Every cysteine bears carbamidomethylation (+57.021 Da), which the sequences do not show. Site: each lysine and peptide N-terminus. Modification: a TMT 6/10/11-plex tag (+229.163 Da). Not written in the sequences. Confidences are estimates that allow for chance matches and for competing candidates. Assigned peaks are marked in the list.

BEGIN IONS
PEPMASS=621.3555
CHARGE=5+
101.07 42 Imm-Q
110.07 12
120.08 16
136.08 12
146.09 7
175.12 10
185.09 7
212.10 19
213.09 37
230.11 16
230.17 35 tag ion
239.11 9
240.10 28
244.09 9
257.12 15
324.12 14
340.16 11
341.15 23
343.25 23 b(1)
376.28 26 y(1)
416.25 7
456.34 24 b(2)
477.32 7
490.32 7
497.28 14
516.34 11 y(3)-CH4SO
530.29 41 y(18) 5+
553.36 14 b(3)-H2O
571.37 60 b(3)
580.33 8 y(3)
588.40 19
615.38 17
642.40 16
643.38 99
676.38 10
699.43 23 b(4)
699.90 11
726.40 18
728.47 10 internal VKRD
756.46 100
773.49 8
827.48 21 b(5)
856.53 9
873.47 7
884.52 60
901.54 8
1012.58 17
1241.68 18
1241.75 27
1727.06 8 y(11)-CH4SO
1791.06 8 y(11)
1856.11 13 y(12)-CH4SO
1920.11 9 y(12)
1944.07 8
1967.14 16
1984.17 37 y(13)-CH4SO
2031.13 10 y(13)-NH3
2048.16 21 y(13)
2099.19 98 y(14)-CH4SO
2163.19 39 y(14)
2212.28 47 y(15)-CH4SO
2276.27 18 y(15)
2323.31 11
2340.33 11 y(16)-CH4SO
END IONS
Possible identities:
  LLDQQLDQELVKRDEQLGM[+15.9949]K, 0.99
Mods: oxidation on M19 | Formula: C126[13C]12H235N32[15N]3O42S | Monoisotopic mass: 3101.7363 Da | Precursor mass error: +1.5 ppm | Matched intensity: 46% | Bonds covered: 11 of 19 | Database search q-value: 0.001 | Protein's organism: Homo sapiens | Neutral mass: 3101.741 Da

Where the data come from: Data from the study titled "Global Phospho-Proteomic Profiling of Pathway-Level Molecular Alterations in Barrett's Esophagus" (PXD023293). Sample origin: Homo sapiens. Recorded for this sample: material: esophageal biopsy; multiplexed: Barrett's esophagus, paired adjacent normal and non-Barrett's control biopsies. The proteins were cleaved with trypsin. The spectra were recorded on Q Exactive HF-X. Fragment peaks have been charge-reduced to 1+ wherever their charge could be determined.